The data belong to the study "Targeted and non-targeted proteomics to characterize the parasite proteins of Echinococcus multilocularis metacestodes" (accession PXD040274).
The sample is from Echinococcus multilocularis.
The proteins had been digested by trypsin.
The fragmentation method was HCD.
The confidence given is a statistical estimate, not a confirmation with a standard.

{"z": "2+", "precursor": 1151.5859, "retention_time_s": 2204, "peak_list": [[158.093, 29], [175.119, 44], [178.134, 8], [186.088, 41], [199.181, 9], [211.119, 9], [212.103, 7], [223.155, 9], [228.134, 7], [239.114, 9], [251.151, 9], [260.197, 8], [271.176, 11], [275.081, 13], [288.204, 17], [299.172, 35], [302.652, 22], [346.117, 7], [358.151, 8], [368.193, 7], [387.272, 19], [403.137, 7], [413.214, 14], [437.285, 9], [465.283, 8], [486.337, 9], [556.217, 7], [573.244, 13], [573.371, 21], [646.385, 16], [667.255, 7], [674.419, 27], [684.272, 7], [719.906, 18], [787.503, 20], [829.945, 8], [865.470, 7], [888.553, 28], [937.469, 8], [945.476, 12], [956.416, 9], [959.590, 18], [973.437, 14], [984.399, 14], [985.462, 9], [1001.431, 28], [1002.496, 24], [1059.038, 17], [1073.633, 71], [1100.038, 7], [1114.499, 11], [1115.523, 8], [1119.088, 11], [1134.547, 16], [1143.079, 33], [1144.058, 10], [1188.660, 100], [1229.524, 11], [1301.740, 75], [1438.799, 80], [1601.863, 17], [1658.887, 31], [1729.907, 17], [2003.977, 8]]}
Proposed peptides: {"NALNC[Carbamidomethyl]AGYHIDNATLTSVVLR": "99%"}
Elemental formula: C98H160N30O32S
Theoretical neutral mass: 2301.1536 Da
Error: +1.6 ppm
Explained intensity: 84%
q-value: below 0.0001
From protein: Calpain A (EmuJ_000911200, A0A068Y9K5)
Protein positions: 757-777
Order not shown by the fragments: N1-A2
Interpreted peaks:
158.09  a2
175.12  y1
186.09  b2
223.16  internal-HI-CO
228.13  internal-LN
251.15  internal-HI
271.18  a3
275.08  internal-NC[Carbamidomethyl]
288.20  y2
299.17  b3
346.12  internal-NC[Carbamidomethyl]A
358.15  internal-GYH
387.27  y3
403.14  internal-NC[Carbamidomethyl]AG
413.21  b4
486.34  y4
556.22  b5-NH3
573.24  b5
573.37  y5
674.42  y6
684.27  b7-NH3
719.91  y13²⁺
787.50  y7
829.95  y15²⁺
865.47  y16²⁺
888.55  y8
945.48  y17²⁺
959.59  y9
973.44  a9
984.40  b9-NH3
1001.43  b9
1002.50  y18²⁺
1059.04  y19²⁺
1073.63  y10
1114.50  b10
1143.08  p-NH3²⁺
1188.66  y11
1229.52  b11
1301.74  y12
1438.80  y13
1601.86  y14
1658.89  y15
1729.91  y16
2003.98  y18